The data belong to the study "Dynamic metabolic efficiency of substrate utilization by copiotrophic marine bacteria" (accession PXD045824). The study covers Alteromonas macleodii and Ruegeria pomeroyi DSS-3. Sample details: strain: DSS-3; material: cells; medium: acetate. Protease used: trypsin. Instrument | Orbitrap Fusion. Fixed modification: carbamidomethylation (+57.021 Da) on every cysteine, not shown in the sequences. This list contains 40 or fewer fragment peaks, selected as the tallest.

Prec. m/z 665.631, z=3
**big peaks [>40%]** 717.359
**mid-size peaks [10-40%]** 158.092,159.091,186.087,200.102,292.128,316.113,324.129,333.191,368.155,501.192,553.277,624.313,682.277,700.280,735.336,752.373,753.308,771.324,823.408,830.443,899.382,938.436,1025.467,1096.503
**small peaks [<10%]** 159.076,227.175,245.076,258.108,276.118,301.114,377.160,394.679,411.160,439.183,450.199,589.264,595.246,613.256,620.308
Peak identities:
m/z 159.076: a2
m/z 159.091: imm(W)
m/z 200.102: int AQ
m/z 292.128: int AGY
m/z 324.129: b3
m/z 333.191: y2
m/z 377.160: b8-18^2+
m/z 411.160: b4
m/z 450.199: b9^2+
m/z 553.277: y4
m/z 595.246: b6-18
m/z 613.256: b6
m/z 624.313: y5
m/z 682.277: b7-18
m/z 752.373: y6
m/z 753.308: b8-18
m/z 771.324: b8
m/z 823.408: y7
m/z 899.382: b9
m/z 938.436: y8
m/z 1025.467: y9
m/z 1096.503: y10
Best match: ADHSTTSAQASDAQAGYWK
ID confidence: confident, 99%
Mods: none | Elemental formula: C84H123N25O32 | Monoisotopic mass: 1993.8766 Da | Explained intensity: 55% | Cleavages seen: 12 of 18 | Protein's organism: Ruegeria pomeroyi | Measured neutral mass: 1993.871 Da | Residues the ladder does not order: A1-H3, S7-A8, G16-Y17, W18-K19
Probably co-isolated: NADEALPPASMSK (2+, m/z 665.82): b2 186.087, b3 301.114, b5 501.192, y6 620.308, y7 717.359, y8 830.443